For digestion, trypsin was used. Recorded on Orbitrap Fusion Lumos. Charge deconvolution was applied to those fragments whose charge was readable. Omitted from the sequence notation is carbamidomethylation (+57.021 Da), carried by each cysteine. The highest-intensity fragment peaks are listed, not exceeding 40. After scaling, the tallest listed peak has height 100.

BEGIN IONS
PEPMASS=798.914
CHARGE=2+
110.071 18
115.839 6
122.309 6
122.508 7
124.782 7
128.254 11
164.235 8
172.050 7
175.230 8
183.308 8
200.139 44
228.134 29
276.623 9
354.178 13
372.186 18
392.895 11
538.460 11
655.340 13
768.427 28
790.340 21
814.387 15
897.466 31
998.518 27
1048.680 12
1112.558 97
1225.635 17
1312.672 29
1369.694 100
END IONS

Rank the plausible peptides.
1. NLGSINTELQDVQR(+10.01), 0.99

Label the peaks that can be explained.
ion	m/z
y(5)	655.340
y(6)	768.427
y(7)	897.466
y(8)	998.518
y(9)	1112.558
y(10)	1225.635
y(11)	1312.672
y(12)	1369.694
b(2)	228.134
b(4)	372.186
b(4)-H2O	354.178
a(2)	200.139